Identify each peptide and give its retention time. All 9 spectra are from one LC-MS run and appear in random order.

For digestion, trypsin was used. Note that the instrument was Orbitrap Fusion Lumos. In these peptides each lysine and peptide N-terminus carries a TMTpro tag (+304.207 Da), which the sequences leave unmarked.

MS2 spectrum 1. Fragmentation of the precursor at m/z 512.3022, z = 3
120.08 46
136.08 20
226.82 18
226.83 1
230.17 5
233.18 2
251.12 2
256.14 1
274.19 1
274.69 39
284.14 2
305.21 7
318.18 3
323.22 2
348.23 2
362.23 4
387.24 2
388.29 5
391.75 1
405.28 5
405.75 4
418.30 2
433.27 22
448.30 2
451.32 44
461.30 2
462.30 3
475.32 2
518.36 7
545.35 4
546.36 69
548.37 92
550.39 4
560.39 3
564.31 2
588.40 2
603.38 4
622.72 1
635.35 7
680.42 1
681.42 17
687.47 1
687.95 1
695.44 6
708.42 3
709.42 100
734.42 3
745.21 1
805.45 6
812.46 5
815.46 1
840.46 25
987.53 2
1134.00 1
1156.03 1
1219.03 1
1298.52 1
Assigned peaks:
120.08	immonium F
136.08	immonium Y
274.69	y2²⁺
305.21	tag ion
348.23	y3²⁺
362.23	b1
405.28	a2
433.27	b2
451.32	y1
518.36	a3
546.36	b3
548.37	y2
681.42	a4
695.44	y3
709.42	b4
812.46	a5
840.46	b5
987.53	b6
Top hit: GALYMFPK
Conf.: almost certain, 99%
Eluted at 78.6 min

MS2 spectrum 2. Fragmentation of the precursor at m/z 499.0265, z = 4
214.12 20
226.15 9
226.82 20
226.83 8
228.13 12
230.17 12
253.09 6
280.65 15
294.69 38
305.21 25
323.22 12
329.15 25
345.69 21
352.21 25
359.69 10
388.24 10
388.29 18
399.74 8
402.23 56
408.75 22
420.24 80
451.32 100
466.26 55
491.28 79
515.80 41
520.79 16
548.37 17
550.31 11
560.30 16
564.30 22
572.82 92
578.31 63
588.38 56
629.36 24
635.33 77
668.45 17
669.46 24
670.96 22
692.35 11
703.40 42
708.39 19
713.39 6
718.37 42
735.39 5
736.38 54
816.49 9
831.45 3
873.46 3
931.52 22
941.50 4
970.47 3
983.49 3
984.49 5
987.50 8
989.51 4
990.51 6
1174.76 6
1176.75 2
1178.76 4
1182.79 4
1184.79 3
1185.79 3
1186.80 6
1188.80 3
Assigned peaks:
214.12	NV internal
228.13	IN internal
253.09	DH internal
294.69	y2²⁺
305.21	tag ion
329.15	NVD internal
352.21	y3²⁺
399.74	y4-H2O²⁺
408.75	y4²⁺
420.24	b1
451.32	y1
466.26	y5²⁺
491.28	b2
515.80	y6²⁺
550.31	a3
560.30	b3-H2O
564.30	y7-NH3²⁺
572.82	y7²⁺
578.31	b3
588.38	y2
629.36	y8²⁺
635.33	b4
703.40	y3
708.39	a5
718.37	b5-H2O
736.38	b5
816.49	y4
831.45	b6-H2O
931.52	y5
Top hit: DASGTINVDIDHK
Conf.: almost certain, 99%
Eluted at 54.9 min

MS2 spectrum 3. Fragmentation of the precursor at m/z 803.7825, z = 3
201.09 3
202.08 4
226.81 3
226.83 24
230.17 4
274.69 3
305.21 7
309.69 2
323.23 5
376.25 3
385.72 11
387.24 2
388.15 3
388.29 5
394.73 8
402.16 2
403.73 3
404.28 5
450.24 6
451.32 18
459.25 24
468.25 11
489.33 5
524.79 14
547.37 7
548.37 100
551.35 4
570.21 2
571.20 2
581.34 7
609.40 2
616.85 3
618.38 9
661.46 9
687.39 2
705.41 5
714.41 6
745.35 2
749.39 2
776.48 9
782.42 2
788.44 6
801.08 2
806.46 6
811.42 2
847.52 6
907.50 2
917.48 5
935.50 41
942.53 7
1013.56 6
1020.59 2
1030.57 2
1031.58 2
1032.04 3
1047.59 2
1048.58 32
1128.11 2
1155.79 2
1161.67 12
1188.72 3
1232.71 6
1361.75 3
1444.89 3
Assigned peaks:
201.09	AE internal
202.08	NS internal
274.69	y2²⁺
305.21	tag ion
376.25	b1
388.15	NSAD internal
402.16	AENS internal
451.32	y1
489.33	b2
548.37	y2
618.38	b3
661.46	y3
687.39	b4-H2O
705.41	b4
776.48	y4
788.44	b5-H2O
806.46	b5
847.52	y5
907.50	a6
917.48	b6-H2O
935.50	b6
1020.59	a7
1030.57	b7-H2O
1031.58	b7-H2O M+1
1048.58	b7
1161.67	b8
1232.71	b9
1361.75	b10
Top hit: ALESTELLAENSADLPK
Conf.: almost certain, 99%
Eluted at 80.2 min

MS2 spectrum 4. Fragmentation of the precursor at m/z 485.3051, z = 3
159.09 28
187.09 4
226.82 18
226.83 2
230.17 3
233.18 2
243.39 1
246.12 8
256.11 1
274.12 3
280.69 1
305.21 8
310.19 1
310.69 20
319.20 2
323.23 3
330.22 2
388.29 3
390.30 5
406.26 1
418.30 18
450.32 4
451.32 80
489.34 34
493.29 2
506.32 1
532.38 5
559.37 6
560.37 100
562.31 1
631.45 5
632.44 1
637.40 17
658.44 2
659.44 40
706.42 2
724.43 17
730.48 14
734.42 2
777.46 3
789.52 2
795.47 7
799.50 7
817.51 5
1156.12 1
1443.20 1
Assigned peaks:
159.09	immonium W
246.12	SW-CO internal
256.11	SW-H2O internal
274.12	SW internal
305.21	tag ion
310.69	y2-NH3²⁺
319.20	y2²⁺
390.30	a1
418.30	b1
451.32	y1
489.34	b2
532.38	a3
560.37	b3
631.45	a4
637.40	y2
659.44	b4
706.42	y3-H2O
724.43	y3
730.48	b5
777.46	y4-H2O
789.52	a6
795.47	y4
799.50	b6-H2O
817.51	b6
Top hit: IAAVASWK
Conf.: almost certain, 99%
Eluted at 73.6 min

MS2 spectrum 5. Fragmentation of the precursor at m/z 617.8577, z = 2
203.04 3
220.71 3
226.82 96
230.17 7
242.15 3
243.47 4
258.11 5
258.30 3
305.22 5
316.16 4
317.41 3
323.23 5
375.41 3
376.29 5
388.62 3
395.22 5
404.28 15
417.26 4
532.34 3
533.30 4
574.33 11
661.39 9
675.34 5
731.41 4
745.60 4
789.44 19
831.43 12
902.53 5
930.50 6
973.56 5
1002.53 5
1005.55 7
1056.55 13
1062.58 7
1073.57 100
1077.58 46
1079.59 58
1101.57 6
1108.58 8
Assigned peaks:
305.22	tag ion
316.16	y3-NH3
376.29	a1
404.28	b1
532.34	b2
574.33	y5
661.39	b3
789.44	b4
831.43	y7
902.53	b5
973.56	b6
Top hit: VQEQLASR
Conf.: almost certain, 99%
Eluted at 40.3 min

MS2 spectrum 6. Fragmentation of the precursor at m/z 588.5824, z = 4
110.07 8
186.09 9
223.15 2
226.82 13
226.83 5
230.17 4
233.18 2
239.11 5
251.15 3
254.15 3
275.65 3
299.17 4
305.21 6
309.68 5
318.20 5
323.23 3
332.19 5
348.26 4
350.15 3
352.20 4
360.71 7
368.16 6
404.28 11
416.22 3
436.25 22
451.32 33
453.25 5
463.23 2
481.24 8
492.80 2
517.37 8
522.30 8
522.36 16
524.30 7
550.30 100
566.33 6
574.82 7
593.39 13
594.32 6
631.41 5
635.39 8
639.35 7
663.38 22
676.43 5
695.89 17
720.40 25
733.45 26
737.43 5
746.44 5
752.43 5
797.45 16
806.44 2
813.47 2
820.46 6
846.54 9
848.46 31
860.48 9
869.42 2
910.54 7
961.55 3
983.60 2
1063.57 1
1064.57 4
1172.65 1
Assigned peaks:
110.07	immonium H
186.09	GQ internal
223.15	HL-CO internal
239.11	TH internal
251.15	HL internal
299.17	IGQ internal
305.21	tag ion
350.15	ETH-H2O internal
352.20	THL internal
368.16	ETH internal
436.25	b1
451.32	y1
481.24	LETH internal
522.30	a2
522.36	y2
524.30	y7²⁺
550.30	b2
574.82	y8²⁺
593.39	y3
635.39	a3
639.35	y9²⁺
663.38	b3
676.43	y4-CH4SO
695.89	y10²⁺
720.40	b4
733.45	y5-CH4SO
752.43	y11²⁺
797.45	y5
806.44	b12²⁺
820.46	a5
846.54	y6-CH4SO
848.46	b5
910.54	y6
961.55	b6
983.60	y7-CH4SO
Top hit: MNIGQILETHLGM(+15.99)AAK
Conf.: almost certain, 99%
Eluted at 84.0 min

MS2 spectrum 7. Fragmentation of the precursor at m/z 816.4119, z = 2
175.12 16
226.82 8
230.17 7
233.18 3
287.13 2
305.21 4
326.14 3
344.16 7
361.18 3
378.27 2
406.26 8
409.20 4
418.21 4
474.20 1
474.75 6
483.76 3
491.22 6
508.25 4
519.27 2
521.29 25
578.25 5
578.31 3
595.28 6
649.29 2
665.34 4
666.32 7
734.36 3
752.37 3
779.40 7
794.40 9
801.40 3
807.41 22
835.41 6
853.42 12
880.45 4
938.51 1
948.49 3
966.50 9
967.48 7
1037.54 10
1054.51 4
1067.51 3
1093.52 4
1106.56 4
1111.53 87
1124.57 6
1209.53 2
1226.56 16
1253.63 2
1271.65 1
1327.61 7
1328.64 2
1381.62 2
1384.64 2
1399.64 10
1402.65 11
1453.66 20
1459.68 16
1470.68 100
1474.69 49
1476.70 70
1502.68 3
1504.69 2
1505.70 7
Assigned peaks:
175.12	y1
287.13	y2-NH3
305.21	tag ion
344.16	y3-NH3
361.18	y3
378.27	a1
406.26	b1
491.22	y4-NH3
508.25	y4
521.29	b2
578.25	y5-NH3
578.31	b3
595.28	y5
649.29	y6-NH3
665.34	b4
666.32	y6
734.36	b5-H2O
752.37	b5
779.40	y7
807.41	parent-H2O²⁺
835.41	b6-H2O
853.42	b6
880.45	y8
938.51	a7
948.49	b7-H2O
966.50	b7
967.48	y9
1037.54	b8
1054.51	y10
1093.52	y11-H2O
1106.56	b9-H2O
1111.53	y11
1124.57	b9
1209.53	y12-NH3
1226.56	y12
1253.63	b10-H2O
1271.65	b10
Top hit: TDGSSTLASFGER
Conf.: almost certain, 99%
Eluted at 54.6 min

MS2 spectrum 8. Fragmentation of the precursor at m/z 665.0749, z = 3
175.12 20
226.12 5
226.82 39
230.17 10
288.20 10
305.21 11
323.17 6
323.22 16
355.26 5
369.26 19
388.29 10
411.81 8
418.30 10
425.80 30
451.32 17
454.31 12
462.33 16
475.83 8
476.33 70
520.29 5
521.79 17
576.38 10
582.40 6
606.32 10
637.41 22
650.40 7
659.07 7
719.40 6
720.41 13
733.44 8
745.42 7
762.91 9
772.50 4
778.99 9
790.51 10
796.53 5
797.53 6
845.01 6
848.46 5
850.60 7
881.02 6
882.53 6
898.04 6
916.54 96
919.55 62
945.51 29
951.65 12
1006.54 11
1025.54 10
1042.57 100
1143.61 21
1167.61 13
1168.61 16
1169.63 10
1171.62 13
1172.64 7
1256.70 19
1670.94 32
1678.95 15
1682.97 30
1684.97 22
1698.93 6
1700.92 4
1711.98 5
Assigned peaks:
175.12	y1
305.21	tag ion
323.17	PPQ internal
369.26	b1²⁺
425.80	b2²⁺
476.33	b3²⁺
520.29	y4
521.79	y9²⁺
637.41	b6²⁺
659.07	parent-H2O³⁺
720.41	y6
778.99	b9-H2O²⁺
848.46	y7
850.60	b2
945.51	y8
951.65	b3
1025.54	y9-NH3
1042.57	y9
1143.61	y10
1256.70	y11
Top hit: KLTPPQISTLMR
Conf.: almost certain, 99%
Eluted at 73.0 min

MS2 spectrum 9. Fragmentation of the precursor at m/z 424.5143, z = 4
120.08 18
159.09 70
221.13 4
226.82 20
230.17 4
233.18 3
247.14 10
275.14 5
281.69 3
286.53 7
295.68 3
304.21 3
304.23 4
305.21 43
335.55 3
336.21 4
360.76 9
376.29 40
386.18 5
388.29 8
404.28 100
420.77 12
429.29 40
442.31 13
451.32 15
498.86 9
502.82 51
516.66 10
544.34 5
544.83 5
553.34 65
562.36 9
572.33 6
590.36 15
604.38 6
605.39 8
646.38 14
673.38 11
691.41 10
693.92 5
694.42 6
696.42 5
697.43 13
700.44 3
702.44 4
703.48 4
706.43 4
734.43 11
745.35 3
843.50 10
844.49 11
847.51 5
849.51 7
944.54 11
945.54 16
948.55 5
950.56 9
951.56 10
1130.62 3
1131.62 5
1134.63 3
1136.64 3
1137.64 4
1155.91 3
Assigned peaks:
120.08	immonium F
159.09	immonium W
286.53	y4³⁺
304.21	y2²⁺
305.21	tag ion
335.55	y5³⁺
360.76	y3²⁺
376.29	a1
386.18	TFH internal
404.28	b1
420.77	y4-NH3²⁺
429.29	y4²⁺
451.32	y1
502.82	y5²⁺
544.34	y6-H2O²⁺
544.83	y6-NH3²⁺
553.34	y6²⁺
590.36	b2
646.38	y7²⁺
691.41	b3
703.48	y3-NH3
Top hit: VWTFHLRK
Conf.: almost certain, 99%
Eluted at 66.5 min